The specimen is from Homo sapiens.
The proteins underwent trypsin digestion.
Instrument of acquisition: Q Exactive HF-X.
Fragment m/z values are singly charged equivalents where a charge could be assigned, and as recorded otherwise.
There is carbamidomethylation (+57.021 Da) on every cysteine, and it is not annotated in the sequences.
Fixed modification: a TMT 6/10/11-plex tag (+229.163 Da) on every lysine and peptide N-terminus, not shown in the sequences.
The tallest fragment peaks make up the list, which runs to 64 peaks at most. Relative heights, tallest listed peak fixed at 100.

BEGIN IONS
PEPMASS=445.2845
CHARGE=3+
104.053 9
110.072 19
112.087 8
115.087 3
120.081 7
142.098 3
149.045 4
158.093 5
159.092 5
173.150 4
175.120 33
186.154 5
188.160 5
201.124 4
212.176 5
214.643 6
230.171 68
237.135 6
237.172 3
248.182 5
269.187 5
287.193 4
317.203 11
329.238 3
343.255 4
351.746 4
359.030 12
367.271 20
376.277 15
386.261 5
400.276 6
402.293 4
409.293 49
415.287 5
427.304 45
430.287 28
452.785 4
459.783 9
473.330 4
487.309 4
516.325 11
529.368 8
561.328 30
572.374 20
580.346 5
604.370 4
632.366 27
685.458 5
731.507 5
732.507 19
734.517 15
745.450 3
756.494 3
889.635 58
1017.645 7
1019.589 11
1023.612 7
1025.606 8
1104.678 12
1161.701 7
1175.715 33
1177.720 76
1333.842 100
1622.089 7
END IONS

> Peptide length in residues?
It contains 8 residues.

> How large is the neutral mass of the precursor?
1332.832 Da; that is (m/z − 1.00728) times 3.

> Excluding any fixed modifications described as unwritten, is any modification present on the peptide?
No modifications to list.

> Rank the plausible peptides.
SLMAIGKR, probability 99%

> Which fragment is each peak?
  104.053 imm M
  112.087 imm R-NH3
  158.093 y1-NH3
  175.120 y1
  230.171 intact tag
  317.203 b1
  351.746 y4++
  402.293 a2
  430.287 b2
  452.785 y6++
  561.328 b3
  572.374 y3-NH3
  604.370 a4
  632.366 b4
  685.458 y4-NH3
  745.450 b5
  756.494 y5-NH3
  1017.645 y7
  1333.842 precursor

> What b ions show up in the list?
b1, b2, b3, b4 and b5.

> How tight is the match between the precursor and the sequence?
Computed m/z 445.2845, giving 0.0 ppm error.